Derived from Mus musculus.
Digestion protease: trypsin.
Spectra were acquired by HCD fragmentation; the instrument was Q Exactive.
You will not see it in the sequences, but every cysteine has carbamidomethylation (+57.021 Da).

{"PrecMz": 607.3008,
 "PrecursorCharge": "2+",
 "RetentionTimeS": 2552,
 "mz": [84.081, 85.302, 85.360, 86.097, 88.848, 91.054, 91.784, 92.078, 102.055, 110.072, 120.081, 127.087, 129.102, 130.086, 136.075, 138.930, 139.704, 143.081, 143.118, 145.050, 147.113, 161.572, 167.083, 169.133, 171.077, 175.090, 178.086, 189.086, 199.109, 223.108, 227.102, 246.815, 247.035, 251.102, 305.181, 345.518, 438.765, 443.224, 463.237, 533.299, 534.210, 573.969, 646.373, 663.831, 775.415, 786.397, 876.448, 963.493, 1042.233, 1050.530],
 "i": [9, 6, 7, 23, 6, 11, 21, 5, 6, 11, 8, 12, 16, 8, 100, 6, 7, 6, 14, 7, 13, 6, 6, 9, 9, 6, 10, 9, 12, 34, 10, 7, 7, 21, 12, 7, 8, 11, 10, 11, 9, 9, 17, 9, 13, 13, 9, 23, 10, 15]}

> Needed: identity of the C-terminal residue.
K, lysine.

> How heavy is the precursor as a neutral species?
(m/z − 1.00728) × 2 = 1212.587 Da.

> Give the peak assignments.
147.113 y1 +K, 305.181 y3 +GT, 533.299 y5 +VE, 646.373 y6 +I, 775.415 y7 +E, 963.493 y9 +ST, 1050.530 y10 +S, 251.102 b2 +YS, 129.102 y1-H2O, 130.086 y1-NH3, 223.108 a2, 171.077 int ST-H2O, 189.086 int ST, 84.081 imm K-NH3, 86.097 imm L/I, 102.055 imm E, 136.075 imm Y

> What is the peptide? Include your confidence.
  YSSTEIVEGTK: 99%

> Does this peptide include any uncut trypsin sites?
No, none.

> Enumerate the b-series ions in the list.
b2.